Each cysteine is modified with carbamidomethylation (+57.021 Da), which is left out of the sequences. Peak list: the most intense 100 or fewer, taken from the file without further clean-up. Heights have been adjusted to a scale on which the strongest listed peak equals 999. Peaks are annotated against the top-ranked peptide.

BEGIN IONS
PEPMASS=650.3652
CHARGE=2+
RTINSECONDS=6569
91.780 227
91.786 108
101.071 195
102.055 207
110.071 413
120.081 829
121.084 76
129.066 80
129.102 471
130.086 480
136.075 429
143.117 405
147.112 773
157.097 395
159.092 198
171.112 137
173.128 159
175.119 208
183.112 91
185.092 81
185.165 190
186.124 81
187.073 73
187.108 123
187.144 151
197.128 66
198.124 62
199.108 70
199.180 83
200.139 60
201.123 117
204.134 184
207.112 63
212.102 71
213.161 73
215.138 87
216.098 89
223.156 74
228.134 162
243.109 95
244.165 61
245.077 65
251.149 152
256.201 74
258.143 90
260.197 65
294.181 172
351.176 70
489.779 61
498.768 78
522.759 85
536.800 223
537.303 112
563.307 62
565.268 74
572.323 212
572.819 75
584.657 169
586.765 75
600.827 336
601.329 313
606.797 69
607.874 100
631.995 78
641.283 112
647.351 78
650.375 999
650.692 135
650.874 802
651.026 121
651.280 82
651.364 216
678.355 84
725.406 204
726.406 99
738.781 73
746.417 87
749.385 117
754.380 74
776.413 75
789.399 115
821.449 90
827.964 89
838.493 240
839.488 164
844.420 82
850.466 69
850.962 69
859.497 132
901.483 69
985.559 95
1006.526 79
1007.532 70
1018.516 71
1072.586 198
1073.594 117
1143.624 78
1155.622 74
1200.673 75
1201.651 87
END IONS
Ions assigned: 147.112 y1 +K, 294.181 y2 +F, 725.406 y5 +QRF, 838.493 y6 +L, 985.559 y7 +F, 1072.586 y8 +S, 536.800 y8²⁺, 1143.624 y9 +A, 572.323 y9²⁺, 600.827 y10²⁺ +G, 157.097 b2 +VG, 228.134 b3 +A, 130.086 y1-NH3, 563.307 y9-H2O²⁺, 129.102 a2, 200.139 a3, 216.098 internal GAS, 101.071 immonium Q, 120.081 immonium F, 121.084 immonium F 13C, 537.303 y8²⁺ 13C, 601.329 y10²⁺ 13C, 726.406 y5 13C, 1073.594 y8 13C
Rank 1: VGASFLQRFFK [high]
Modified residues: none; Formula: C63H94N16O14; Theoretical neutral mass: 1298.7135 Da; Mass error: +1.8 ppm; Cleavages seen: 8 of 10; From protein: Aspartate aminotransferase, mitochondrial (Got2, P05202); Position in protein: 140-150; Order not shown by the fragments: Q7-F9

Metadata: organism=Mus musculus. Sample details: material: retina; genotype: Pde6b rd10 homozygous; health: retinitis pigmentosa model; time: postnatal day 38; setting: dark rearing to postnatal day 28, then cyclic light rearing for 9 days; sex: male. Digestion of the proteins employed trypsin. MS2 spectra: HCD, acquired on Q Exactive.